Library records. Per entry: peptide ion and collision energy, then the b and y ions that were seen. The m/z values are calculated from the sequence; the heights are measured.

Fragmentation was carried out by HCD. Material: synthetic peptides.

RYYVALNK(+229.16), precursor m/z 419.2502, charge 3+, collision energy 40
(320.172,26) b2; (376.276,100) y1; (440.737,29) b7(2+); (483.235,59) b3; (490.319,90) y2; (582.303,49) b4
(603.403,20) y3; (653.341,35) b5

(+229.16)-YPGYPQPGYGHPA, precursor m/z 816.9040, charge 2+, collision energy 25
(187.108,14) y2; (324.167,3) y3; (381.188,7) y4; (393.234,26) b1; (544.251,2) y5; (620.791,2) y12(2+)
(698.326,14) y7; (710.371,35) b4; (723.854,100) b11(2+); (772.380,4) b12(2+); (923.437,9) y9; (935.482,21) b6
(1089.557,2) b8; (1240.575,13) y12; (1252.620,5) b9; (1309.641,7) b10; (1446.700,4) b11

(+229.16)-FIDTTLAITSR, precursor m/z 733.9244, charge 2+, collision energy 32
(175.119,41) y1; (262.151,6) y2; (363.199,8) y3; (377.239,69) b1; (490.323,24) b2; (547.320,8) y5
(605.350,91) b3; (660.404,9) y6; (706.397,21) b4; (761.452,12) y7; (807.445,34) b5; (862.499,100) y8
(920.529,30) b6; (977.526,45) y9; (991.566,61) b7; (1090.610,46) y10; (1104.650,20) b8; (1205.698,6) b9
(1292.730,15) b10

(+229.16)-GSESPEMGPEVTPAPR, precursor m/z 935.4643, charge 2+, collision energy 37
(175.119,24) y1; (272.172,30) y2; (287.192,31) b1; (343.209,4) y3; (374.224,34) b2; (440.262,68) y4
(503.266,100) b3; (541.309,24) y5; (590.298,84) b4; (640.378,48) y6; (640.819,2) y12(2+); (687.351,3) b5
(769.420,3) y7; (816.394,90) b6; (866.473,27) y8; (923.495,44) y9; (947.434,55) b7; (1004.456,61) b8
(1054.535,50) y10; (1101.508,3) b9; (1183.578,9) y11; (1230.551,39) b10; (1280.630,67) y12; (1329.619,17) b11
(1367.662,42) y13; (1430.667,15) b12; (1496.705,9) y14; (1583.737,8) y15; (1598.757,3) b14; (1695.810,10) b15

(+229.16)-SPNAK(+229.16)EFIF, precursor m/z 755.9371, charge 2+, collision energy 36
(166.086,1) y1; (279.170,3) y2; (317.202,90) b1; (478.800,21) b5(2+); (528.298,16) b3; (543.321,100) b6(2+)
(597.840,3) y8(2+); (599.335,15) b4; (616.856,100) b7(2+); (673.398,40) b8(2+); (912.539,10) y5; (956.593,2) b5
(983.576,8) y6; (1085.635,3) b6; (1097.619,5) y7; (1194.672,36) y8; (1232.704,1) b7

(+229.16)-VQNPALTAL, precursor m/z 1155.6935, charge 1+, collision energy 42
(203.139,3) y2; (329.239,100) b1; (457.297,86) b2; (571.340,72) b3; (668.393,20) b4; (739.430,17) b5
(852.514,4) b6

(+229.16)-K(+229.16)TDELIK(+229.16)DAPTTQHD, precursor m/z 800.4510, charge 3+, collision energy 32
(271.104,75) y2; (344.742,2) b2(2+); (385.177,1) y7(2+); (399.162,4) y3; (402.255,19) b3(2+); (466.776,9) b4(2+)
(500.210,8) y4; (523.318,11) b5(2+); (579.860,5) b6(2+); (587.428,8) b1; (601.258,2) y5; (621.320,1) y9(2+)
(677.862,2) y10(2+); (688.476,1) b2; (698.310,10) y6; (734.404,5) y11(2+); (758.489,11) b7(2+); (769.348,19) y7
(798.925,4) y12(2+); (803.503,16) b3; (816.003,100) b8(2+); (851.521,34) b9(2+); (884.374,2) y8; (900.048,4) b10(2+)
(932.545,4) b4; (950.572,11) b11(2+); (1001.095,13) b12(2+); (1045.629,5) b5; (1065.125,31) b13(2+); (1158.714,2) b6
(1241.632,2) y9